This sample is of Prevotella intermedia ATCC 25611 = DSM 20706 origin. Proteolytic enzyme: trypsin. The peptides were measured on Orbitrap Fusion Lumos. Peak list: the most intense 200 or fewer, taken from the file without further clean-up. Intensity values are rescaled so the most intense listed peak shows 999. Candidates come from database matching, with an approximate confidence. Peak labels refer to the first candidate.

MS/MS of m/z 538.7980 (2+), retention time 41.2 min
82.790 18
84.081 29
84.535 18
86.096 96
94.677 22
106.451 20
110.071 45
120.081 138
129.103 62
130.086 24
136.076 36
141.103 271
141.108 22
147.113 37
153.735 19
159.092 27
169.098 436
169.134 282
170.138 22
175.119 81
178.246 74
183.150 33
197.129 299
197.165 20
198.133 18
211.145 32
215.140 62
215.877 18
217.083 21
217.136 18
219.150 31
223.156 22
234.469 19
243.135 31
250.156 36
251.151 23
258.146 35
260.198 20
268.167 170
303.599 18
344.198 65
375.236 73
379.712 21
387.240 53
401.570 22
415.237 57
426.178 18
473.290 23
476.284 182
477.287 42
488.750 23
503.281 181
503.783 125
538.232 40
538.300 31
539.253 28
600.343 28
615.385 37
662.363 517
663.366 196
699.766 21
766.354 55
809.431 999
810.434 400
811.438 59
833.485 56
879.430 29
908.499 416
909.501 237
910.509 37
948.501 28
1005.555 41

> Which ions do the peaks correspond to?
y6 (809.431), y5 (662.363), b2 (169.098), y7 (908.499), y6 13C (810.434), int PV (197.129), int PV-CO (169.134), a2 (141.103), y7 13C (909.501), y5 13C (663.366), y4 (476.284), y8(2+) (503.281), b3 (268.167), imm F (120.081), y8(2+) 13C (503.783), imm L/I (86.096), y1 (175.119), y3 (375.236), int PVF (344.198), y6 13C2 (811.438), b4 (415.237), a4 (387.240), y4 13C (477.287), y8 (1005.555), y7 13C2 (910.509), b3-H2O (250.156), imm W (159.092), int PV-CO 13C (170.138), int PV 13C (198.133)

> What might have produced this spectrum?
APVFWTSLR [99%]